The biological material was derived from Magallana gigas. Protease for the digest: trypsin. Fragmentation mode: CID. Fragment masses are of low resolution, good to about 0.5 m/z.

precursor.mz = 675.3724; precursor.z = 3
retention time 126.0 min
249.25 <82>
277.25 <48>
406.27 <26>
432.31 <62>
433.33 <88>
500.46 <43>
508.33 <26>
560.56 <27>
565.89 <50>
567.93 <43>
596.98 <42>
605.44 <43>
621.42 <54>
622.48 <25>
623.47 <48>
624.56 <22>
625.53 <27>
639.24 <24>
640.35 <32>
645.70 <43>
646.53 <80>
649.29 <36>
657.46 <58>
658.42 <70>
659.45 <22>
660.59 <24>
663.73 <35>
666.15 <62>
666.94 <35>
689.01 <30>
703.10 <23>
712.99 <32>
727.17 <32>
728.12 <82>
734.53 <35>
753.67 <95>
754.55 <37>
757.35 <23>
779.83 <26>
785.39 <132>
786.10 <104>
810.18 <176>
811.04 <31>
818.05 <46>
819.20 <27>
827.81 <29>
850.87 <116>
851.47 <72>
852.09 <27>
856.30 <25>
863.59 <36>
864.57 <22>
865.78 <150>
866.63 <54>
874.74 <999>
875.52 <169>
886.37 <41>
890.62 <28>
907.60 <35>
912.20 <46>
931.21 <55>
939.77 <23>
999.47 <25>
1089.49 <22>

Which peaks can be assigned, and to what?
249.25 (a2) | 277.25 (b2) | 406.27 (b3) | 508.33 (y4) | 560.56 (y9^2) | 621.42 (y5) | 622.48 (y5 13C) | 689.01 (y11^2) | 734.53 (y6) | 753.67 (y12^2) | 810.18 (y13^2) | 863.59 (y7) | 864.57 (y7 13C) | 865.78 (y14-H2O^2 or y14-NH3^2) | 874.74 (y14^2)

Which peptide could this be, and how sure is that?
  YIEIEEQKQELLTFLK 99%

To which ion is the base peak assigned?
m/z 874.74 is labelled y14^2, which refers to the last 14 residues (EIEEQKQELLTFLK), charge 2+.

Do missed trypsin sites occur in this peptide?
The enzyme failed to cut after K8, giving a count of 1.

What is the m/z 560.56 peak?
The ion y9^2 accounts for m/z 560.56: the last 9 residues (KQELLTFLK), charge 2+.